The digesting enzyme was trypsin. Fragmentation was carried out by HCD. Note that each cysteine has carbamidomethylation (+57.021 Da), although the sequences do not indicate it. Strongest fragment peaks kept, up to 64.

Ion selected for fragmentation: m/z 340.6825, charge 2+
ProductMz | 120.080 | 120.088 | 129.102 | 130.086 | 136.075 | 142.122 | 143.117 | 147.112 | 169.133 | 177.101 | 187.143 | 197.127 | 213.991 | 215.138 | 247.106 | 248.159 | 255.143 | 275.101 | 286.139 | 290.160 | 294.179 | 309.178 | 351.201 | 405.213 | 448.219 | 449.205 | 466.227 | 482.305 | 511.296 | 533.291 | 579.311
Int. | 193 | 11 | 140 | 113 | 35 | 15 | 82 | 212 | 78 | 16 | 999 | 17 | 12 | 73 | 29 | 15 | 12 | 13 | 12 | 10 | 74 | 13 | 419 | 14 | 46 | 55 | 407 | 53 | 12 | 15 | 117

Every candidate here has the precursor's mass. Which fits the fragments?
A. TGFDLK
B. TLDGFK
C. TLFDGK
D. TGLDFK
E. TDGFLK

Which one? B, TLDGFK. A count of matched b and y ions gives 3 for A, 7 for B, 5 for C, 4 for D and 3 for E.

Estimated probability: 0.99
Explained peaks: 147.112 y1 | 294.179 y2 | 351.201 y3 | 466.227 y4 | 579.311 y5 | 290.160 y5^2+ | 215.138 b2 | 129.102 y1-H2O | 130.086 y1-NH3 | 448.219 y4-H2O | 449.205 y4-NH3 | 197.127 b2-H2O | 187.143 a2 | 286.139 int LDG | 120.080 F immonium